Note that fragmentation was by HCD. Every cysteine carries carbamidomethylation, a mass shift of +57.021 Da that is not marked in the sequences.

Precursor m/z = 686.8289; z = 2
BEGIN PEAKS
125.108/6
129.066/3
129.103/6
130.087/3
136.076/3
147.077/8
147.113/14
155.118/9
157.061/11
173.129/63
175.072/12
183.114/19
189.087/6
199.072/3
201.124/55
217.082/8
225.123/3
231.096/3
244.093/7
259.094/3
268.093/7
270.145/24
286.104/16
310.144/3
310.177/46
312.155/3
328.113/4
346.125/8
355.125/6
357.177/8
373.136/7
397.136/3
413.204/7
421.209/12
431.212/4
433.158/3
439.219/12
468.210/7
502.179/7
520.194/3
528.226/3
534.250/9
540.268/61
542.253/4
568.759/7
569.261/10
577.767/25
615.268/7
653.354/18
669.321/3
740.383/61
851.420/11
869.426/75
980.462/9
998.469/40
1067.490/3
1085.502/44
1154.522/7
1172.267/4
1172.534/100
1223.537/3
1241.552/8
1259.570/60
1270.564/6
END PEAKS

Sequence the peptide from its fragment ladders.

The precursor ion at m/z 686.8289 carries charge 2+, so its neutral mass is 1371.643 Da.

y ladder, starting at 19.018 for water plus a proton, read from the C-terminus:
y1 147.113: +128.095 = K
y2 310.177: +163.064 = Y
y3 439.219: +129.042 = E
y4 540.268: +101.049 = T
y5 653.354: +113.086 = L/I
y6 740.383: +87.029 = S
y7 869.426: +129.043 = E
y8 998.469: +129.043 = E
y9 1085.502: +87.033 = S
y10 1172.534: +87.032 = S
y11 1259.570: +87.036 = S
Subtract the last y ion from the whole peptide (MH+): 113.08 = L/I

The matched peptide reads LSSSEESITEYK and has a calculated mass of 1371.641 Da. Telling L from I takes more than these masses.

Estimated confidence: 99%
Identified fragments: [(129.103, "y1-H2O"), (130.087, "y1-NH3"), (136.076, "immonium Y"), (147.077, "internal-SS-CO"), (147.113, "y1"), (157.061, "internal-SS-H2O"), (173.129, "a2"), (175.072, "internal-SS"), (183.114, "b2-H2O"), (189.087, "internal-SE-CO"), (199.072, "internal-SE-H2O"), (201.124, "b2"), (217.082, "internal-SE"), (231.096, "internal-TE"), (259.094, "internal-EE"), (270.145, "b3-H2O"), (310.177, "y2"), (328.113, "internal-SEE-H2O"), (346.125, "internal-SEE"), (357.177, "b4-H2O"), (421.209, "y3-H2O"), (431.212, "internal-ESIT"), (433.158, "internal-SSEE"), (439.219, "y3"), (534.250, "y9-H2O++"), (540.268, "y4"), (577.767, "y10-H2O++"), (615.268, "b6-H2O"), (653.354, "y5"), (740.383, "y6"), (851.420, "y7-H2O"), (869.426, "y7"), (980.462, "y8-H2O"), (998.469, "y8"), (1067.490, "y9-H2O"), (1085.502, "y9"), (1154.522, "y10-H2O"), (1172.534, "y10"), (1241.552, "y11-H2O"), (1259.570, "y11")]